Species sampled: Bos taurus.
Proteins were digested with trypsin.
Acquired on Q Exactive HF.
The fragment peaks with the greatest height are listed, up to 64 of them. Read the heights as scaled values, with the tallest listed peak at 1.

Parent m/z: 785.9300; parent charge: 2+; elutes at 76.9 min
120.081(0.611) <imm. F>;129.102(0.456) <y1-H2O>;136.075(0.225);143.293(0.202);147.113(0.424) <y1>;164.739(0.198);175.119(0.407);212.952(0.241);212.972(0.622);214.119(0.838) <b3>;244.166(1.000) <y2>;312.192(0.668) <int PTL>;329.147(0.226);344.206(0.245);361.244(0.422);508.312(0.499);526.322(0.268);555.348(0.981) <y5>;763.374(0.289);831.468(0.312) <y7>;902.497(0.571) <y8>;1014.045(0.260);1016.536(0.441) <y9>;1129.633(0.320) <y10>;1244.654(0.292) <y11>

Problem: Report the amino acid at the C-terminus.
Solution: Lysine, symbol K.

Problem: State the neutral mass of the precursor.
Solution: Taking the proton mass 1.00728 off the m/z and then multiplying by 2 gives 1569.845 Da.

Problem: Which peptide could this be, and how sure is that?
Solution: GGVIDLNAFEPTLPK
Conf.: 0.99

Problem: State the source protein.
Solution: Oxaloacetate tautomerase FAHD2B, mitochondrial (FAHD2B, Q2KIB0), residues 50 to 64 (shared; other genes: 1).

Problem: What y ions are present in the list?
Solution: y1, y2, y5, y7, y8, y9, y10 and y11.